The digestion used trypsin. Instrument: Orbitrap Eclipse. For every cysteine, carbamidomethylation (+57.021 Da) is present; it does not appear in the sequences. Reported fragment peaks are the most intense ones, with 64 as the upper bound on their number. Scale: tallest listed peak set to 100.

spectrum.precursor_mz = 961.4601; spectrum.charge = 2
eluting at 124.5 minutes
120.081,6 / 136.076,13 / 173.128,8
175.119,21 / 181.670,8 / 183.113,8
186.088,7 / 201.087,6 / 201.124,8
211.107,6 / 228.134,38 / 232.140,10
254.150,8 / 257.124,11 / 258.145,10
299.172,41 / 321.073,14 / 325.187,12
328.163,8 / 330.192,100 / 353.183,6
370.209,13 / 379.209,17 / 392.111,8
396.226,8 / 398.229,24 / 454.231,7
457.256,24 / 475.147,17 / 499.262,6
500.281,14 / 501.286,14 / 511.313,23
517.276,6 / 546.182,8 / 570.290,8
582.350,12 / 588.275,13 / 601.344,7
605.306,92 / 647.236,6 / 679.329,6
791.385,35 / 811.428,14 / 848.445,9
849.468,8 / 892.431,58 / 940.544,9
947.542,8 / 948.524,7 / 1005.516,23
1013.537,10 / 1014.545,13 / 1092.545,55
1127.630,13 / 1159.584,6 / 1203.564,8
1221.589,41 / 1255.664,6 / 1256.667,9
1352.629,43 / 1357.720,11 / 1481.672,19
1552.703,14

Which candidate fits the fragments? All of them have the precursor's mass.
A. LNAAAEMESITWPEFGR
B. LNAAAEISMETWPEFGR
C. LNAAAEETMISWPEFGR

A, that is, LNAAAEMESITWPEFGR.

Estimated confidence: very high, 99%
Fragment annotation: 175.119 (y1), 232.140 (y2), 379.209 (y3), 605.306 (y5), 791.385 (y6), 892.431 (y7), 1005.516 (y8), 1092.545 (y9), 1221.589 (y10), 1352.629 (y11), 1481.672 (y12), 1552.703 (y13), 228.134 (b2), 299.172 (b3), 370.209 (b4), 570.290 (b6), 588.275 (y5-NH3), 211.107 (b2-NH3), 353.183 (b4-NH3), 173.128 (internal SI-CO), 183.113 (internal SI-H2O), 186.088 (internal NA), 201.087 (internal AE), 201.124 (internal SI), 257.124 (internal NAA), 328.163 (internal NAAA), 120.081 (immonium F)